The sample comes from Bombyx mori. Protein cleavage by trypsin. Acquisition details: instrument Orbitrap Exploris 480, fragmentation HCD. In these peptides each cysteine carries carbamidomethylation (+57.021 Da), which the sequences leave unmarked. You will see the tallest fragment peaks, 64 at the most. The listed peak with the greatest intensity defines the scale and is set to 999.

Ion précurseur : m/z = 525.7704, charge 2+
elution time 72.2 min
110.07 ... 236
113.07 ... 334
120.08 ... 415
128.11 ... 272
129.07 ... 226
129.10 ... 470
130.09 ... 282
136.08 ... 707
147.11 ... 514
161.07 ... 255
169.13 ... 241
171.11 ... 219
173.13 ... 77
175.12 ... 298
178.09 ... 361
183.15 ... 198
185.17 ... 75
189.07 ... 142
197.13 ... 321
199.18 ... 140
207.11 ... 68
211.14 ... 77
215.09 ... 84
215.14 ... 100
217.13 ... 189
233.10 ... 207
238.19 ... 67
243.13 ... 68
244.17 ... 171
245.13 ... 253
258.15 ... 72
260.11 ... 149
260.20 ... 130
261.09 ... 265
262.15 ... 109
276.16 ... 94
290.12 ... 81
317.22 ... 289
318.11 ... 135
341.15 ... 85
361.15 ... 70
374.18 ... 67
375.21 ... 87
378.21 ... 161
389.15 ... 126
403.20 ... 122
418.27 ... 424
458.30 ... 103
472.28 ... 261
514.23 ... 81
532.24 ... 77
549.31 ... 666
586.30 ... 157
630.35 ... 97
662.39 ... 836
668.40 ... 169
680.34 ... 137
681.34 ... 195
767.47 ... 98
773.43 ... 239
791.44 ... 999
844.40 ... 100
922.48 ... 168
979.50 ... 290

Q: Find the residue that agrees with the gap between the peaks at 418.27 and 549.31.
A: The step is 131.04; methionine (M) has residue mass 131.04 and matches it.

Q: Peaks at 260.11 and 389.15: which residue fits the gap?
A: Between the peaks lies a gap of 129.04, matching glutamate (E), for which the residue mass is 129.04.

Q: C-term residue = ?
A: Lysine [K].

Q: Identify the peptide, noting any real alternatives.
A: QMELMTK(ac)K, 0.90

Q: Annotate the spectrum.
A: y1-18 129.10; y1-17 130.09; y1 147.11; b2 260.11; y2 317.22; a3 361.15; internal-MEL 374.18; b3 389.15; internal-MTK(ac) 403.20; y3 418.27; y4 549.31; y5 662.39; y6-18 773.43; y6 791.44; y7 922.48

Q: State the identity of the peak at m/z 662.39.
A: Assignment for m/z 662.39: y5, i.e. the last 5 residues (LMTKK), charge 1+.

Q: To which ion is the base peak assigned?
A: The ion y6 gives the peak at m/z 791.44; it corresponds to the last 6 residues (ELMTKK), charge 1+.

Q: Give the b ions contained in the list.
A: b2 and b3.